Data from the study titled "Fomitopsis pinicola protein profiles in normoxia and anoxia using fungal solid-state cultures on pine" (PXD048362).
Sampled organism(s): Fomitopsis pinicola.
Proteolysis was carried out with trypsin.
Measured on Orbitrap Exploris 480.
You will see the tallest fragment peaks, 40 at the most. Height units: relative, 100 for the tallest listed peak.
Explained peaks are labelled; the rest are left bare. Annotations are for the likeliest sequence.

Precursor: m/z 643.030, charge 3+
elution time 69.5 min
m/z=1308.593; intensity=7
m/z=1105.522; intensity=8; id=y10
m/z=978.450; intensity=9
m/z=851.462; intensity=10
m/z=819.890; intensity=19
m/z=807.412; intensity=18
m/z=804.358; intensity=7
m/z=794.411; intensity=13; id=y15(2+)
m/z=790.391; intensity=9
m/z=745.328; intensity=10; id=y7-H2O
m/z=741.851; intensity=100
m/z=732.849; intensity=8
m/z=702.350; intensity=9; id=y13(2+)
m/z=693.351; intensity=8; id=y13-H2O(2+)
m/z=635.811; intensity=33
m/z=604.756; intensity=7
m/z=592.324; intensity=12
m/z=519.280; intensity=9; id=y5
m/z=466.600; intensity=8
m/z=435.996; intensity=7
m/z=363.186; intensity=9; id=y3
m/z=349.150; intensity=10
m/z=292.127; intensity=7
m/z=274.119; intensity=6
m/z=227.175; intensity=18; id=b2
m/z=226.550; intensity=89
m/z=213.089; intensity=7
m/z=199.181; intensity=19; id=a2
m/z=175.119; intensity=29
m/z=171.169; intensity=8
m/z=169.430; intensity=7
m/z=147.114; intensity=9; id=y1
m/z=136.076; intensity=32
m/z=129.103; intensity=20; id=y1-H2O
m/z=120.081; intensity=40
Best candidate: ILIALAQVKDVEDGVSEK
Confidence: 90%
Theoretical neutral mass: 1926.0674 Da | Matched intensity: 21% | Cleavages seen: 7 of 17 | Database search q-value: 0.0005 | Protein match: PCI domain-containing protein (FOMPIDRAFT_1114494, S8EG15) | Location: 197-214 | Precursor neutral mass: 1926.068 Da